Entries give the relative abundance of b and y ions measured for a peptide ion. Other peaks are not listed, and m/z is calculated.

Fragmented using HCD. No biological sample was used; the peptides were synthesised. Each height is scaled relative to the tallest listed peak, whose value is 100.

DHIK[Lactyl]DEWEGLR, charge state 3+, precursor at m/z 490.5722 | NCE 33
175.119 | 83% = y_1
253.093 | 70% = b_2
288.203 | 14% = y_2
345.224 | 100% = y_3
366.177 | 45% = b_3
474.267 | 94% = y_4
566.293 | 24% = b_4
660.346 | 37% = y_5
681.320 | 44% = b_5
789.389 | 9% = y_6
810.363 | 37% = b_6

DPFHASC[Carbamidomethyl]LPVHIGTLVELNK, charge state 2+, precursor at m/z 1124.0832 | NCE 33
147.113 | 13% = y_1
261.156 | 34% = y_2
374.240 | 23% = y_3
497.214 | 47% = b_4
503.282 | 20% = y_4
568.251 | 36% = b_5
631.293 | 21% = b_11++
815.314 | 36% = b_7
873.504 | 53% = y_8
875.980 | 27% = y_16++
928.398 | 37% = b_8
937.467 | 42% = b_17++
986.588 | 37% = y_9
1051.030 | 30% = b_19++
1066.570 | 48% = y_19++
1123.647 | 32% = y_10
1124.519 | 100% = b_10
1261.578 | 25% = b_11
1319.768 | 87% = y_12
1374.662 | 26% = b_12
1679.915 | 31% = y_15
1750.952 | 26% = y_16

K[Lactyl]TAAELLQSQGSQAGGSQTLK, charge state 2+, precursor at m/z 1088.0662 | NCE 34
302.171 | 42% = b_2
373.208 | 97% = b_3
444.245 | 65% = b_4
573.288 | 52% = b_5
690.378 | 74% = y_7
761.415 | 100% = y_8
1033.527 | 83% = y_11
1248.618 | 100% = y_13
1376.676 | 60% = y_14

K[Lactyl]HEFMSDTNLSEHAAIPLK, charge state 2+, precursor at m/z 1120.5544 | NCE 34
147.113 | 19% = y_1
260.197 | 5% = y_2
338.182 | 100% = b_2
357.250 | 63% = y_3
467.225 | 39% = b_3
470.334 | 9% = y_4
541.371 | 5% = y_5
612.408 | 10% = y_6
614.293 | 14% = b_4
745.334 | 8% = b_5
749.467 | 9% = y_7
814.854 | 16% = b_13++
850.373 | 17% = b_14++
885.891 | 17% = b_15++
942.433 | 6% = b_16++
1275.567 | 9% = b_10
1293.716 | 7% = y_12
1362.599 | 7% = b_11
1491.642 | 10% = b_12
1495.775 | 8% = y_14
1626.816 | 7% = y_15
1699.738 | 6% = b_14
1770.775 | 10% = b_15
1883.859 | 7% = b_16

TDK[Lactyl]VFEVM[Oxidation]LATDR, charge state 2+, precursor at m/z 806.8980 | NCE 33
175.119 | 21% = y_1
217.082 | 4% = b_2
290.146 | 4% = y_2
391.194 | 11% = y_3
417.198 | 100% = b_3
462.231 | 13% = y_4
516.266 | 13% = b_4
575.315 | 11% = y_5
663.335 | 2% = b_5
722.350 | 15% = y_6
756.374 | 1% = y_12++
792.377 | 2% = b_6
821.419 | 18% = y_7
950.461 | 23% = y_8
1097.530 | 67% = y_9
1196.598 | 21% = y_10
1396.714 | 2% = y_11

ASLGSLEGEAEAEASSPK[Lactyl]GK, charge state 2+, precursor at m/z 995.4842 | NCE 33
147.113 | 8% = y_1
204.134 | 8% = y_2
329.182 | 8% = b_4
404.250 | 10% = y_3
416.214 | 4% = b_5
501.303 | 100% = y_4
588.335 | 25% = y_5
675.367 | 24% = y_6
746.404 | 27% = y_7
875.447 | 16% = y_8
946.484 | 23% = y_9
1075.527 | 25% = y_10
1146.564 | 31% = y_11
1275.606 | 5% = y_12
1315.601 | 5% = b_14
1332.628 | 49% = y_13
1461.670 | 25% = y_14

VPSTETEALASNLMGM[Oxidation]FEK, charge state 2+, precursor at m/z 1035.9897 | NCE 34
147.113 | 81% = y_1
197.128 | 90% = b_2
284.160 | 23% = b_3
385.208 | 27% = b_4
423.224 | 47% = y_3
627.281 | 78% = y_5
758.321 | 40% = y_6
871.405 | 47% = y_7
985.448 | 33% = y_8
999.499 | 32% = b_10
1072.480 | 74% = y_9
1143.517 | 100% = y_10
1256.601 | 41% = y_11
1327.638 | 38% = y_12
1557.729 | 38% = y_14

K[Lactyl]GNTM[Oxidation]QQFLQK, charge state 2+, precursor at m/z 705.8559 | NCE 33
147.113 | 40% = y_1
258.145 | 100% = b_2
275.171 | 49% = y_2
372.188 | 46% = b_3
374.668 | 6% = b_6++
388.255 | 43% = y_3
438.698 | 6% = b_7++
473.235 | 18% = b_4
535.324 | 43% = y_4
568.774 | 6% = b_9++
620.271 | 11% = b_5
663.382 | 21% = y_5
748.329 | 9% = b_6
791.441 | 26% = y_6
938.476 | 22% = y_7
1023.456 | 8% = b_8
1039.524 | 19% = y_8
1136.541 | 11% = b_9
1153.567 | 20% = y_9
1210.589 | 29% = y_10

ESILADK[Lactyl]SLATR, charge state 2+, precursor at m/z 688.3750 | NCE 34
175.119 | 17% = y_1
217.082 | 16% = b_2
276.167 | 9% = y_2
330.166 | 15% = b_3
347.204 | 12% = y_3
431.735 | 1% = y_7++
443.250 | 2% = b_4
460.288 | 8% = y_4
467.254 | 1% = y_8++
523.796 | 1% = y_9++
547.320 | 22% = y_5
747.436 | 39% = y_6
862.463 | 55% = y_7
933.500 | 100% = y_8
1029.546 | 1% = b_9
1046.584 | 59% = y_9
1100.583 | 1% = b_10
1159.668 | 7% = y_10

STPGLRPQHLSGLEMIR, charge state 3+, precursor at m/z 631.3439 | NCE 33
175.119 | 12% = y_1
189.087 | 12% = b_2
288.203 | 2% = y_2
343.161 | 1% = b_4
419.243 | 5% = y_3
456.245 | 1% = b_5
487.762 | 2% = b_9++
528.287 | 3% = y_9++
548.286 | 4% = y_4
640.843 | 1% = y_11++
661.370 | 2% = y_5
718.392 | 14% = y_6
718.893 | 3% = y_12++
775.435 | 4% = y_13++
803.946 | 18% = y_14++
805.424 | 47% = y_7
837.458 | 5% = b_8
852.472 | 100% = y_15++
918.508 | 14% = y_8
974.517 | 2% = b_9
1055.567 | 2% = y_9
1280.678 | 4% = y_11

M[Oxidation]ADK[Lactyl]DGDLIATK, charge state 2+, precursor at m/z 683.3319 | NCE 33
147.113 | 25% = y_1
219.080 | 12% = b_2
248.160 | 7% = y_2
319.198 | 8% = y_3
334.107 | 100% = b_3
359.211 | 4% = y_7++
534.223 | 4% = b_4
545.366 | 3% = y_5
717.414 | 4% = y_7
832.441 | 4% = y_8
1147.584 | 4% = y_10

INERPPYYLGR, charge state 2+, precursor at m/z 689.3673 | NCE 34
175.119 | 57% = y_1
228.134 | 14% = b_2
232.140 | 8% = y_2
345.224 | 4% = y_3
357.177 | 8% = b_3
433.232 | 23% = y_7++
508.288 | 4% = y_4
511.283 | 20% = y_8++
513.278 | 31% = b_4
575.804 | 9% = y_9++
632.825 | 7% = y_10++
671.351 | 4% = y_5
768.404 | 13% = y_6
865.457 | 100% = y_7
870.447 | 11% = b_7
1033.510 | 22% = b_8
1146.594 | 5% = b_9
1203.616 | 12% = b_10